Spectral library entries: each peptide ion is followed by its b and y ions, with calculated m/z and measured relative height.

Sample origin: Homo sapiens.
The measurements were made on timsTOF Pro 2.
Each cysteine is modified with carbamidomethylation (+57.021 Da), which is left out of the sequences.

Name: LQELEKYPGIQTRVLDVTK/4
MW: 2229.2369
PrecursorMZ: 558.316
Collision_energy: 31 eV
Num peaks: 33
242.150 252 b2
248.160 230 y2
347.229 289 y3
371.193 158 b3
466.282 190 y8++
484.277 218 b4
501.269 321 b8++
529.779 297 b9++
530.311 324 y9++
575.340 183 y5
586.322 126 b10++
586.854 260 y10++
613.319 329 b5
615.364 383 y11++
663.891 999 y12++
674.408 208 y6
741.414 158 b6
745.422 789 y13++
809.470 79 y14++
830.509 171 y7
873.991 297 y15++
904.477 242 b7
930.533 361 y16++
931.557 173 y8
995.054 198 y17++
1042.573 195 b18++
1058.552 193 b9
1059.616 82 y9
1171.636 52 b10
1172.700 32 y10
1229.721 146 y11
1326.774 111 y12
1489.837 265 y13

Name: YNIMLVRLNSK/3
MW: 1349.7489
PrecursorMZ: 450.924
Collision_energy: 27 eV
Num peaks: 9
278.114 576 b2
415.266 771 y7++
480.787 487 y8++
537.329 999 y9++
594.350 538 y10++
617.373 696 y5
716.441 613 y6
829.525 740 y7
960.566 417 y8

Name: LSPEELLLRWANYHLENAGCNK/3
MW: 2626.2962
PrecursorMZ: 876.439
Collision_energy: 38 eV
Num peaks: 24
478.208 540 y4
556.261 429 b5
663.288 552 y6
669.345 458 b6
695.812 488 y12++
788.852 652 y13++
792.331 429 y7
793.422 523 b13++
861.952 147 b14++
866.902 505 y14++
905.415 523 y8
918.494 212 b15++
979.986 635 y16++
983.015 817 b16++
1036.528 523 y17++
1040.036 764 b17++
1051.615 294 b9
1075.555 452 b18++
1104.066 423 b19++
1184.081 546 b20++
1214.097 811 y20++
1241.103 452 b21++
1257.613 999 y21++
1308.731 135 b11

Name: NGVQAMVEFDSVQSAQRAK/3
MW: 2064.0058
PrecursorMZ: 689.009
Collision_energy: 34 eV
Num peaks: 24
271.140 191 b3
374.251 277 y3
399.199 404 b4
470.236 261 b5
487.773 242 y9++
502.310 256 y4
545.286 118 y10++
601.276 178 b6
618.820 234 y11++
660.379 202 y6
683.341 272 y12++
700.345 124 b7
732.876 318 y13++
788.437 345 y7
798.396 358 y14++
833.914 732 y15++
887.506 240 y8
897.944 999 y16++
947.478 288 y17++
974.538 78 y9
975.989 213 y18++
1089.565 215 y10
1236.633 162 y11
1365.676 30 y12

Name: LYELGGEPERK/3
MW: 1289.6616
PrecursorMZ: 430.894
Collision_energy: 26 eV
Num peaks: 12
265.158 706 y4++
358.190 502 y6++
386.701 999 y7++
507.764 652 y9++
529.309 856 y4
589.296 814 y10++
633.324 532 b6
658.352 329 y5
715.373 754 y6
772.395 413 y7
885.479 915 y8
1014.521 449 y9

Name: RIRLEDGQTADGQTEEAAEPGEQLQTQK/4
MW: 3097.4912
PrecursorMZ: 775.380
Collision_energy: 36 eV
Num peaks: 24
504.278 263 y4
514.772 999 y9++
535.291 304 b9++
570.810 275 b10++
579.293 213 y10++
617.362 228 y5
628.323 312 b11++
656.834 587 b12++
668.420 240 b5
720.863 371 b13++
745.420 181 y6
771.387 278 b14++
835.908 526 b15++
900.430 237 b16++
931.484 380 y8
935.948 304 b17++
971.467 394 b18++
1028.537 456 y9
1035.988 397 b19++
1157.580 129 y10
1228.617 169 y11
1241.576 573 b23++
1299.654 260 y12
1428.697 260 y13

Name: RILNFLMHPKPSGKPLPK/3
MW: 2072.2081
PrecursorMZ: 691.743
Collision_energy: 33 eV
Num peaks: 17
244.166 681 y2
454.302 765 y4
524.829 882 y10++
593.359 746 y11++
625.863 636 b10++
644.388 214 b5
658.879 448 y12++
757.472 539 b6
823.504 688 y8
858.990 785 b15++
888.512 824 b7
902.519 661 y16++
915.532 999 b16++
959.061 616 y17++
1025.571 584 b8
1048.651 513 y10
1185.710 506 y11

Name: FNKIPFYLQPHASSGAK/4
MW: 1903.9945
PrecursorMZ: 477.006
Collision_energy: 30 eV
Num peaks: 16
262.119 426 b2
329.169 653 y7++
377.696 829 y8++
390.214 743 b3
449.235 999 y5
503.298 641 b4
520.273 743 y6
579.799 670 y11++
600.350 437 b5
657.331 687 y7
701.859 596 y13++
747.419 409 b6
754.384 959 y8
882.443 681 y9
995.527 426 y10
1158.590 193 y11

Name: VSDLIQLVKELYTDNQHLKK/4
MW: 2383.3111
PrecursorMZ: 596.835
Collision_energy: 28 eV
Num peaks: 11
384.230 999 y6++
415.219 705 b4
573.799 910 y9++
758.910 214 y12++
808.444 990 y13++
864.986 820 y14++
882.479 651 y7
929.015 803 y15++
983.527 321 y8
985.557 839 y16++
1146.590 375 y9

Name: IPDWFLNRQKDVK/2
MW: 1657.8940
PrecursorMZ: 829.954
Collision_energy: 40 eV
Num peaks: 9
246.181 820 y2
512.250 740 b4
773.463 999 y6
886.446 178 b7
1000.590 508 y8
1042.547 419 b8
1298.700 187 b10
1413.727 901 b11
1448.765 776 y11

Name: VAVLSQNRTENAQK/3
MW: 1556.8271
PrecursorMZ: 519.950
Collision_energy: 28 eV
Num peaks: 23
270.181 115 b3
275.171 191 y2
346.208 82 y3
383.265 110 b4
423.725 80 y7++
460.251 115 y4
480.746 65 y8++
544.776 51 y9++
588.292 999 y10++
589.294 237 y5
598.356 43 b6
606.820 87 b11++
642.339 72 b12++
644.834 656 y11++
690.342 22 y6
694.368 738 y12++
729.887 444 y13++
846.443 36 y7
960.486 35 y8
1088.544 58 y9
1098.590 25 b10
1175.576 27 y10
1288.660 28 y11

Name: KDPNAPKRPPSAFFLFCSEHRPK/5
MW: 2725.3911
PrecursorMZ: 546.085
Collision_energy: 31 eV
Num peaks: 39
244.129 209 b2
244.166 245 y2
269.166 240 y4++
341.182 138 b3
376.208 40 b7++
377.204 209 y6++
400.267 352 y3
455.225 350 b4
457.219 703 y7++
526.262 82 b5
530.753 999 y8++
537.326 310 y4
551.312 193 b10++
587.295 501 y9++
594.828 289 b11++
623.315 114 b6
630.346 412 b12++
660.830 354 y10++
666.368 300 y5
703.881 672 b13++
734.364 258 y11++
751.410 105 b7
753.400 652 y6
769.882 214 y12++
777.415 516 b14++
813.398 216 y13++
833.957 378 b15++
861.925 211 y14++
907.491 147 b16++
907.511 156 b8
910.451 158 y15++
913.431 652 y7
988.502 100 y16++
1031.022 113 b18++
1060.499 423 y8
1173.583 64 y9
1188.648 64 b11
1320.652 40 y10
1406.754 93 b13

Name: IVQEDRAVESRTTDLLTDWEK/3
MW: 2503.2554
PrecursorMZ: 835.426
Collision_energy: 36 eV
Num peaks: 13
462.235 282 y3
520.772 643 b9++
642.339 999 b11++
800.900 534 b14++
857.442 356 b15++
904.477 434 y7
913.984 706 b16++
960.495 324 y16++
1018.008 769 y17++
1022.021 513 b18++
1040.537 638 b9
1115.061 277 b19++
1179.582 272 b20++

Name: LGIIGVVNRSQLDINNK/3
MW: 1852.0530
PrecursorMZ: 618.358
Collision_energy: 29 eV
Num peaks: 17
284.197 627 b3
375.199 154 y3
397.281 322 b4
544.296 125 y9++
553.371 308 b6
601.318 415 y10++
603.310 82 y5
650.852 580 y11++
652.439 226 b7
700.386 412 y12++
716.394 269 y6
728.897 999 y13++
785.439 852 y14++
841.981 505 y15++
870.492 211 y16++
931.484 147 y8
1009.615 308 b10